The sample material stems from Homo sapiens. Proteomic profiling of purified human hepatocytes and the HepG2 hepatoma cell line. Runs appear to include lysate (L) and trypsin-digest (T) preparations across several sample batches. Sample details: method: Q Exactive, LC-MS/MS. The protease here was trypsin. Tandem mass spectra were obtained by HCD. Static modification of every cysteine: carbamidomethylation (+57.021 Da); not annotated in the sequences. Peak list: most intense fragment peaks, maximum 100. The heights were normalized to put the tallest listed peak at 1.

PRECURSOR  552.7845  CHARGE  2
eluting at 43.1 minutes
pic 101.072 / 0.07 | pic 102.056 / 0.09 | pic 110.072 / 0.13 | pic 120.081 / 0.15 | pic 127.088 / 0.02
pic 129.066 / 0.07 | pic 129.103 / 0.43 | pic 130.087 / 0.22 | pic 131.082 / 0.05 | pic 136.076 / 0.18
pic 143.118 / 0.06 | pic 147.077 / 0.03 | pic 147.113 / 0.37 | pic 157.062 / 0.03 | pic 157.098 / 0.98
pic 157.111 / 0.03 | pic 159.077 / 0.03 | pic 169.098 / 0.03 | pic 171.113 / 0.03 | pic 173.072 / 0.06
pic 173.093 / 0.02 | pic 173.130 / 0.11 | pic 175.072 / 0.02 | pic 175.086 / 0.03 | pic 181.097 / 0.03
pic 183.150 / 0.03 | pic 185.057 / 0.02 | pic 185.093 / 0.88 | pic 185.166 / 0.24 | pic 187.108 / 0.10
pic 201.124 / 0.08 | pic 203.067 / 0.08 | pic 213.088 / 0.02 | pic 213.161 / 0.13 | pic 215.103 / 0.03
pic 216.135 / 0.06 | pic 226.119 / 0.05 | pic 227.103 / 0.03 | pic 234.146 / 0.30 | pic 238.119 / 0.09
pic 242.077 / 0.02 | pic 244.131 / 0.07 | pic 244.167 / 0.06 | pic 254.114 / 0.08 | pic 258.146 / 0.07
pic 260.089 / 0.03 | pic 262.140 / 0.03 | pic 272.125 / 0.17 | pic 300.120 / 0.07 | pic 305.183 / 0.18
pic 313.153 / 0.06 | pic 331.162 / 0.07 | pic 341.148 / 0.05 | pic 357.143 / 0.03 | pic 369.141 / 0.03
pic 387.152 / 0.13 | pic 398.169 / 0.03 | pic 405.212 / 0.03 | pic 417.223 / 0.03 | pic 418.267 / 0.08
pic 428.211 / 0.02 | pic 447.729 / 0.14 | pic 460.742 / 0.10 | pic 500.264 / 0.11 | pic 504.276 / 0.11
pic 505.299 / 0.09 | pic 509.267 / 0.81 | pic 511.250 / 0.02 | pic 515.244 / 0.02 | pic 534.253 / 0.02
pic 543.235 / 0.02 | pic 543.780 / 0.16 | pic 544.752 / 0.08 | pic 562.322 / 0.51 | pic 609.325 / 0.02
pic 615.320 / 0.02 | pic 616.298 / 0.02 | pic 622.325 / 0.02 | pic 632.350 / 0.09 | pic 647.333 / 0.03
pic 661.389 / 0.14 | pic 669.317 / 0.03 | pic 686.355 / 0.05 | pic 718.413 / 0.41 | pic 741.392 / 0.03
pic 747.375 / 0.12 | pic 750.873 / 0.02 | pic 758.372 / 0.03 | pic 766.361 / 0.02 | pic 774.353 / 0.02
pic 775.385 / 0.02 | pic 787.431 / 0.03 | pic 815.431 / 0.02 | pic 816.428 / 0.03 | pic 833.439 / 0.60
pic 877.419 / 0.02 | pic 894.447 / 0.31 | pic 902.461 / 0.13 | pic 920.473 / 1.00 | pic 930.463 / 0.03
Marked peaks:
129.103: y(1)-H2O
130.087: y(1)-NH3
131.082: internal AS-CO
147.113: y(1)
157.098: a(2)
159.077: internal AS
173.130: internal SL-CO
175.072: internal SN(deam)-CO
185.057: internal SN(deam)-H2O
185.093: b(2)
201.124: internal SL
203.067: internal SN(deam)
216.135: y(2)-H2O
234.146: y(2)
242.077: internal SN(deam)G-H2O
244.131: a(3)
254.114: b(3)-H2O
258.146: internal GSL
260.089: internal SN(deam)G
272.125: b(3)
300.120: internal PSN(deam)
305.183: y(3)
357.143: internal PSN(deam)G
369.141: b(4)-H2O
387.152: b(4)
417.223: y(9)++
418.267: y(4)
460.742: y(10)++
500.264: y(11)-H2O++
505.299: y(5)
509.267: y(11)++
543.780: precursor-H2O++
562.322: y(6)
661.389: y(7)
718.413: y(8)
815.431: y(9)-H2O
833.439: y(9)
902.461: y(10)-H2O
920.473: y(10)
Call: SPSN(deam)GVGSLASK
Confidence: near certain
Also possible: none close
Modifications: deamidation on N4
Formula: C45H77N13O19
Theoretical neutral mass: 1103.5459 Da
Error: +7.8 ppm
Explained intensity: 71%
Backbone bonds with an ion: 11 of 11
From protein: Trimeric intracellular cation channel type B (TMEM38B, Q9NVV0)
Taxon: Homo sapiens